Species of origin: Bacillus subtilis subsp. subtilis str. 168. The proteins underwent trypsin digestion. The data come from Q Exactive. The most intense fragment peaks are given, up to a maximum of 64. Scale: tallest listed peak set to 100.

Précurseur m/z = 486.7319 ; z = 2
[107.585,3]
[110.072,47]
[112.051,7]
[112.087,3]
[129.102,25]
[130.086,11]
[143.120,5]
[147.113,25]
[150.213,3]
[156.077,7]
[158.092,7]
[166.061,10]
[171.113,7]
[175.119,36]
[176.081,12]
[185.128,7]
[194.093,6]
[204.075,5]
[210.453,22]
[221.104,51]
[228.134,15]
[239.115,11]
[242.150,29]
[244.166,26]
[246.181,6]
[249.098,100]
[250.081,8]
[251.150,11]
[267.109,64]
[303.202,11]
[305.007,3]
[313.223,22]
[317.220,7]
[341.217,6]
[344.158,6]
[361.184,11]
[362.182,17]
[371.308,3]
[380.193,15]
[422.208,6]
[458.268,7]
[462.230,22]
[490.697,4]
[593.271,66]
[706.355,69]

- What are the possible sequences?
  EHLMTGER
Match confidence: very high, 99%

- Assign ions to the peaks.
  [(110.072, "imm H"), (112.087, "imm R-NH3"), (158.092, "y1-NH3"), (175.119, "y1"), (239.115, "a2"), (249.098, "b2-H2O"), (251.150, "HL internal"), (267.109, "b2"), (344.158, "y3-NH3"), (361.184, "y3"), (362.182, "b3-H2O"), (380.193, "b3"), (422.208, "y7^2+"), (462.230, "y4"), (593.271, "y5"), (706.355, "y6")]